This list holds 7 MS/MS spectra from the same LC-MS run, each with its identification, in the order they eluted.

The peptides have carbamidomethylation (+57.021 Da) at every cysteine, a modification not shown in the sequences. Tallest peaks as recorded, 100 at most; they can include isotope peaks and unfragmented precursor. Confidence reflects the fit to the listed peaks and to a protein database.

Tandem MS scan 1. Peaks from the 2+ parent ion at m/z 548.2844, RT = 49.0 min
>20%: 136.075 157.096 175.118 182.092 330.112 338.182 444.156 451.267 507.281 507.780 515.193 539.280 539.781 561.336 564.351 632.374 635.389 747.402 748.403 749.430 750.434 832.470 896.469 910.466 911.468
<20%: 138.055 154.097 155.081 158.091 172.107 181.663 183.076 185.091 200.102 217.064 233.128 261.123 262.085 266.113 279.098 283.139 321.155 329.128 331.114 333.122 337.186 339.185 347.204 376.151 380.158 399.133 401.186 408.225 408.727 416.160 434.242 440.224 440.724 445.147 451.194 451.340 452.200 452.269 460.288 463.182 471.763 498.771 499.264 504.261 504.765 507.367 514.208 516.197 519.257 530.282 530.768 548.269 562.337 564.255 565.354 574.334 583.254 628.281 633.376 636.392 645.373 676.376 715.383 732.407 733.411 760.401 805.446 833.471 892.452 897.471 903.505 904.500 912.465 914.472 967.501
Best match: QAM(ox)NAILYR (99%)
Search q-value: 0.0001
Fragment ions:
Imm-Y 136.075
y1-NH3 158.091
a2 172.107
y1 175.118
b2-H2O 182.092
b2-NH3 183.076
b2 200.102
int M(ox)N 262.085
b3-CH4SO 283.139
y2-NH3 321.155
b3-H2O 329.128
b3-NH3 330.112
b3-NH3 iso1 331.114
int AM(ox)N 333.122
y2 338.182
y2 iso1 339.185
y3-NH3 434.242
y7-NH3++ 440.224
y7-NH3++ iso1 440.724
b4-NH3 444.156
y3 451.267
y3 iso1 452.269
b5-H2O 514.208
b5-NH3 515.193
b5-NH3 iso1 516.197
precursor-H2O++ 539.280
precursor-H2O++ iso1 539.781
y4 564.351
y4 iso1 565.354
b6-NH3 628.281
y5 635.389
y5 iso1 636.392
y6-NH3 732.407
y6-NH3 iso1 733.411
y6 749.430
y6 iso1 750.434
y7-CH4SO 832.470
y7-CH4SO iso1 833.471
y7 896.469
y7 iso1 897.471
y8-CH4SO 903.505
y8 967.501
Probable co-eluting peptide: SPYDATLTAR (2+), giving b2 185.091, y3 347.204, y4 460.288, b4 463.182, y5 561.336, y6 632.374, y7 747.402, y8 910.466

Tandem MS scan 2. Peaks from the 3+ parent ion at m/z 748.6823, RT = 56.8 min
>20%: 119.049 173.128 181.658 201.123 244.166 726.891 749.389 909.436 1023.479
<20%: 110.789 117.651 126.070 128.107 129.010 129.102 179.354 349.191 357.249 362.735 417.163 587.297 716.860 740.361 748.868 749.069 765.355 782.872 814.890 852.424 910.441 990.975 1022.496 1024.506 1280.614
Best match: TVTGEEVTM(ox)EELGGAHTHMAK (90%)
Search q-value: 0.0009
Fragment ions:
y1-H2O 129.102
a2 173.128
b2 201.123
y3 349.191
int TGEE 417.163
y5 587.297
y8 852.424
y9 909.436
y9 iso1 910.441
y12 1280.614

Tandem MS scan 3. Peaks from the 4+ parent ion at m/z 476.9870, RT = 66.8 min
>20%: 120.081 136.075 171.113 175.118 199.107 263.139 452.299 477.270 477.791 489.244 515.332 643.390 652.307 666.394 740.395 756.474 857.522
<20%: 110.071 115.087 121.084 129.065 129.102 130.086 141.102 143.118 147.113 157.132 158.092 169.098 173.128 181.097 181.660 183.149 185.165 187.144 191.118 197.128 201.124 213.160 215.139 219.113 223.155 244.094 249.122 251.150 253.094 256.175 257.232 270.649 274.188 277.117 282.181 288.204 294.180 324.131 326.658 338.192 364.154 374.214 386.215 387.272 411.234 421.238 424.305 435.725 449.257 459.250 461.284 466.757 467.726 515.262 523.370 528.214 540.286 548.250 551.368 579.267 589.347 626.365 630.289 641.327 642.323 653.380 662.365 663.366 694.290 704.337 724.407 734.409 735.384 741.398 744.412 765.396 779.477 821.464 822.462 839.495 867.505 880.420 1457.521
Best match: EIADHFGADQPAIHDLR (90%)
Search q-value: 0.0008
Fragment ions:
Imm-H 110.071
Imm-F 120.081
Imm-F iso1 121.084
y1-NH3 158.092
y1 175.118
a2 215.139
y4++ 270.649
y2 288.204
y7++ 411.234
y8-NH3++ 466.757
y4 540.286
b5-H2O 548.250
y5 653.380
y6 724.407
y7 821.464
y7 iso1 822.462
Probable co-eluting peptide: RVPVVDIYDAQR (3+), giving b2 256.175, y3 374.214, b4 452.299, y4 489.244, b5 551.368, y5 652.307, b6 666.394, b7 779.477, y7 880.420

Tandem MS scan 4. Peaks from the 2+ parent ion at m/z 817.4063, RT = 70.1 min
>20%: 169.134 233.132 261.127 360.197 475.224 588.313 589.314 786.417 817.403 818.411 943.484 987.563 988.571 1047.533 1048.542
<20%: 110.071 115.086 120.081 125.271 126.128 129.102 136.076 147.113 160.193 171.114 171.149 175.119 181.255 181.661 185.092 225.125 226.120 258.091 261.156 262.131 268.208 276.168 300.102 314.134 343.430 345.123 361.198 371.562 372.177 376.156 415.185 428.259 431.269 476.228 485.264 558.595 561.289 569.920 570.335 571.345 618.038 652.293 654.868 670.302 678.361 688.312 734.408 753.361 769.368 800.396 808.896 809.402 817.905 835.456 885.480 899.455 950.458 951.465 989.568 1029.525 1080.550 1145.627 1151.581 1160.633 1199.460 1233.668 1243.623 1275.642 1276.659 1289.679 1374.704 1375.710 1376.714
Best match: CPSGSGTPLVSYGVPR (90%)
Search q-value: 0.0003
Fragment ions:
Imm-Y 136.076
y1 175.119
b2 258.091
b3 345.123
y4 428.259
y6 678.361
precursor-NH3++ 808.896
precursor-NH3++ iso1 809.402
precursor++ 817.403
precursor++ iso1 817.905
y9 987.563
y9 iso1 988.571
y9 iso2 989.568
y11 1145.627
y13 1289.679
y14 1376.714
Probable co-eluting peptide: M(ox)IVDLPDTTTTAVNK (2+), giving y1 147.113, b2 261.127, y2 261.156, b3 360.197, b4 475.224, y7 734.408, y8 835.456, y10 1047.533, y12 1275.642, y13 1374.704

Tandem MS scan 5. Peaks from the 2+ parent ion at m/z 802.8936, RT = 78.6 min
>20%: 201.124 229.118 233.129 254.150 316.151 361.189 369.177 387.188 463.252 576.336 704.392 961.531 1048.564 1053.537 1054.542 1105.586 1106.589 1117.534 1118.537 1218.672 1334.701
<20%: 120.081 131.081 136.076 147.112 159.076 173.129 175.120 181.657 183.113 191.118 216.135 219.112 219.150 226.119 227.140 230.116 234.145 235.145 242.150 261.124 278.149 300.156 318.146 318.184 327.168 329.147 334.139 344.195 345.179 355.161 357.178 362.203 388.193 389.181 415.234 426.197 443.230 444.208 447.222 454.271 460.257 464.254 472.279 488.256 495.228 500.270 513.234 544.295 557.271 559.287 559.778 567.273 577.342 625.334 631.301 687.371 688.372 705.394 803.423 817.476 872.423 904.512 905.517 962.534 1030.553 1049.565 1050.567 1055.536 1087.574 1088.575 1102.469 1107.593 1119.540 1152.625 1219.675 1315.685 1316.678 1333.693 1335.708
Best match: AGPYVPLTM(ox)GYYTR (90%)
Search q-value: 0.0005
Fragment ions:
Imm-Y 136.076
y1 175.120
b3 226.119
a4 361.189
b4 389.181
a5 460.257
b5 488.256
y9-CH4SO 1053.537
y9-CH4SO iso1 1054.542
y9 1117.534
y9 iso1 1118.537
y9 iso2 1119.540
Probable co-eluting peptide: ASIDLGSGSIQLTQSK (2+), giving y1 147.112, b2 159.076, y2 234.145, y3 362.203, b4 387.188, y4 463.252, b5 500.270, y5 576.336, y6 704.392, y7 817.476, y8 904.512, y9 961.531, y10 1048.564, y11 1105.586, y12 1218.672, y13 1333.693

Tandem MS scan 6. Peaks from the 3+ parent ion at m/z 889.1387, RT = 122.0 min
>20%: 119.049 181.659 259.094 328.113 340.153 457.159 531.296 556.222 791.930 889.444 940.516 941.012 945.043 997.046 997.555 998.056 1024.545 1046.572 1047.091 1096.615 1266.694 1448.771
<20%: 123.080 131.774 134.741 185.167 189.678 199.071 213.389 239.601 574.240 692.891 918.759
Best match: ESEEVVLNALALMELTHAALPGMVK (90%)
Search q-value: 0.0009
Fragment ions:
b2-H2O 199.071
int EE 259.094
b3-H2O 328.113
b4-H2O 457.159
y5 531.296
b5-H2O 556.222
b5 574.240
y18++ 940.516
y18++ iso1 941.012
y19++ 997.046
y19++ iso1 997.555
y19++ iso2 998.056
y10 1024.545
y20++ 1046.572
y12 1266.694

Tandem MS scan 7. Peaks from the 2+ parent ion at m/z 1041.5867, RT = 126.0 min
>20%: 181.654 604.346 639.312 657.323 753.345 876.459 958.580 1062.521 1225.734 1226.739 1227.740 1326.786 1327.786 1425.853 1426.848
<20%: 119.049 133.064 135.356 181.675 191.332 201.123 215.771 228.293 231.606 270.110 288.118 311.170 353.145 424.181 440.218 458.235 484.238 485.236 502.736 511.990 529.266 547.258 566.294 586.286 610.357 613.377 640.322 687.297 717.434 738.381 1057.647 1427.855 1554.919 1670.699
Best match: ATDIGAGAVTPAVGALLCLLAK (90%)
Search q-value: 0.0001
Fragment ions:
y2-NH3 201.123
b3-H2O 270.110
b3 288.118
b5-H2O 440.218
b6 529.266
b7 586.286
y5 604.346
y12++ 613.377
b8-H2O 639.312
b8 657.323
y6 717.434
b9-H2O 738.381
y9 958.580
y10 1057.647
y12 1225.734
y12 iso1 1226.739
y12 iso2 1227.740
y13 1326.786
y13 iso1 1327.786
y14 1425.853
y14 iso1 1426.848
y14 iso2 1427.855

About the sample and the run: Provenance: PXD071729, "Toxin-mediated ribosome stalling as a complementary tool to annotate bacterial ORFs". Sample: Mycobacterium tuberculosis H37Rv. The proteins had been digested by trypsin. MS used: Orbitrap Eclipse.